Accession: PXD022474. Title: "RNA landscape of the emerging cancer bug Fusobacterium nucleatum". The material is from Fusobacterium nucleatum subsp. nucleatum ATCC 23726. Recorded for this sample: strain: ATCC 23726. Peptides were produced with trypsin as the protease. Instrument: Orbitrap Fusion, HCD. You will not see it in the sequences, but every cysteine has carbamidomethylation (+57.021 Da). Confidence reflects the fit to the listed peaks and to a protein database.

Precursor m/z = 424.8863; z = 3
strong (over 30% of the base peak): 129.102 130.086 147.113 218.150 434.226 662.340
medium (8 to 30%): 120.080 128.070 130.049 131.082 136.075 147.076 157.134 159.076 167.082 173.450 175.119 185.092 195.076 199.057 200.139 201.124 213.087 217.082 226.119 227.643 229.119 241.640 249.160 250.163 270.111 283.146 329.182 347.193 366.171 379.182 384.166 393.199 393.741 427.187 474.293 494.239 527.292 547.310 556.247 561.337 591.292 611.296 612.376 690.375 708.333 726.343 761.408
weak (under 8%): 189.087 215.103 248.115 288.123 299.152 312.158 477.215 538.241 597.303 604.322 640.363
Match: (+26.02)-EGGNKVDISEAK 0.85
Monoisotopic mass: 1271.6357 Da | Matched intensity: 51% | Bond coverage: 9 of 11 | Protein: Electron transfer flavoprotein FAD-binding domain protein (etfA, D5RDU7) | Position in protein: 259-270 | Organism: Fusobacterium nucleatum | Precursor neutral mass: 1271.637 Da | Residues whose order the peaks leave open: E1-G2, N4-K5
Peak annotations: [(128.070, "a_1"), (129.102, "y_1-H2O"), (130.086, "y_1-NH3"), (147.113, "y_1"), (185.092, "a_2"), (195.076, "b_2-H2O"), (200.139, "y_2-H2O"), (201.124, "y_2-NH3"), (213.087, "b_2"), (218.150, "y_2"), (248.115, "b_5-NH3 2+"), (270.111, "b_3"), (329.182, "y_3-H2O"), (347.193, "y_3"), (434.226, "y_4"), (494.239, "b_5-H2O"), (547.310, "y_5"), (662.340, "y_6"), (708.333, "b_7-H2O"), (726.343, "b_7"), (761.408, "y_7")]